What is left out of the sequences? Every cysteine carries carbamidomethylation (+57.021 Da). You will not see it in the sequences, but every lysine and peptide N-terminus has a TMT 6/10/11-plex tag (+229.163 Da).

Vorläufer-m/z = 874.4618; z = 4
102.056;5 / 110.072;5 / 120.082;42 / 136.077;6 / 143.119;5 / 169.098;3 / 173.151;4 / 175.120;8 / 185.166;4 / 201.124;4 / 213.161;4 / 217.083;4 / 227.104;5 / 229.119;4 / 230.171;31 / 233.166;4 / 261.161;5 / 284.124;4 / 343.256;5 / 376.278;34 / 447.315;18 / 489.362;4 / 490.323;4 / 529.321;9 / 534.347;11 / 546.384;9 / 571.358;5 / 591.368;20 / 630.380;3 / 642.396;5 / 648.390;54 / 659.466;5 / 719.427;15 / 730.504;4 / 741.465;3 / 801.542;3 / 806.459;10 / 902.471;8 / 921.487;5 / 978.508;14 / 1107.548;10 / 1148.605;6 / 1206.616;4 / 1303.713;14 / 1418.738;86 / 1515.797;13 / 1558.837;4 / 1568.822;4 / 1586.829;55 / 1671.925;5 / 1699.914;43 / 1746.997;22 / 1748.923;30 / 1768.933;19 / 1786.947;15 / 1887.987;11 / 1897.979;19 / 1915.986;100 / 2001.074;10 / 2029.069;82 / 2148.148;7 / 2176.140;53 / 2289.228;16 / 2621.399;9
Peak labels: 376.278 (y1), 447.315 (y2), 534.347 (y3), 591.368 (y4), 648.390 (y5), 719.427 (y6), 806.459 (y7), 921.487 (y8), 978.508 (y9), 1107.548 (y10), 1206.616 (y11), 343.256 (b1), 529.321 (b3), 1303.713 (b7), 1418.738 (b8), 1515.797 (b9), 1586.829 (b10), 1699.914 (b11), 1786.947 (b12), 1915.986 (b13), 2029.069 (b14), 2176.140 (b15), 2289.228 (b16), 630.380 (y5-H2O), 1568.822 (b10-H2O), 1768.933 (b12-H2O), 1897.979 (b13-H2O), 1558.837 (a10), 1671.925 (a11), 1887.987 (a13), 2001.074 (a14), 2148.148 (a15), 169.098 (PA internal), 185.166 (LV-CO internal), 201.124 (LS internal), 213.161 (LV internal), 217.083 (SE internal), 229.119 (VE internal), 233.166 (LF-CO internal), 261.161 (LF internal), 284.124 (DPA internal), 102.056 (imm. E), 120.082 (imm. F), 230.171 (cleaved tag)
Matches:
1) LADCQEKDPALSELFLVEGDSAGGSAK | 99%
Elemental formula: C143[13C]12H251N34[15N]3O51S
Calculated mass: 3493.8219 Da
Mass error: -1.1 ppm
From protein: DNA gyrase subunit B (gyrB, Q0KFR6)
Location: 435-461
Measured neutral mass: 3493.818 Da

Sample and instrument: Source organism: Cupriavidus necator H16. Conditions of this sample: strain: H16; material: cells. Digestion: trypsin. Instrument: Q Exactive. The software merged each recognised isotope cluster into one peak at charge 1.